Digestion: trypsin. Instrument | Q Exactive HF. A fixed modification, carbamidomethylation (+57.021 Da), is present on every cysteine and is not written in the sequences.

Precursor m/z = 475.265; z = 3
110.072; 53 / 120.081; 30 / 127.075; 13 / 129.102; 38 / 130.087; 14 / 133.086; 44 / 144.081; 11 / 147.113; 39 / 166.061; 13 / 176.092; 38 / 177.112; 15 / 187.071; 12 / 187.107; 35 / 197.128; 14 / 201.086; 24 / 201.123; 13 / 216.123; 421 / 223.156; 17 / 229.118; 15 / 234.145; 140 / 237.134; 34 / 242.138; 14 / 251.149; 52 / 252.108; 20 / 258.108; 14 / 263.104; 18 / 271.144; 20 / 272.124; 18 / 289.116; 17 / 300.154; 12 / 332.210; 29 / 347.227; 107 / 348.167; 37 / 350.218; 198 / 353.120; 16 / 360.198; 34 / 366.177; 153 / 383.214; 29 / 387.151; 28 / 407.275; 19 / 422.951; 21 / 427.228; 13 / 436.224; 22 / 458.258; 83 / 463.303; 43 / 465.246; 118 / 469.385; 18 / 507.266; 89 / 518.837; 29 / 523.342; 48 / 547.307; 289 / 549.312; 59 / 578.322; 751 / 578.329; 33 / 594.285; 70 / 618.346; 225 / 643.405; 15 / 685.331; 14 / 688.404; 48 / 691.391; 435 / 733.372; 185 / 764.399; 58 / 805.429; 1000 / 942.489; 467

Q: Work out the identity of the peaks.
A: 147.113 -> y1 | 234.145 -> y2 | 347.227 -> y3 | 547.307 -> y5 | 618.346 -> y6 | 733.372 -> y7 | 350.218 -> b3 | 463.303 -> b4 | 578.329 -> b5 | 129.102 -> y1-H2O | 130.087 -> y1-NH3 | 458.258 -> y4-H2O | 332.210 -> b3-H2O | 258.108 -> internal DAA | 272.124 -> internal AAE | 300.154 -> internal IDA | 366.177 -> internal HID | 387.151 -> internal DAAE | 465.246 -> internal VHID | 110.072 -> imm(H)

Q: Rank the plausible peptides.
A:
1) IVHIDIDAAEISK [firm]
Probably co-isolated: SVLAIHNIAFQGR/3 at m/z 475.94, with 187.107 -> b2 | 360.198 -> y3 | 507.266 -> y4 | 691.391 -> y6 | 805.429 -> y7 | 942.489 -> y8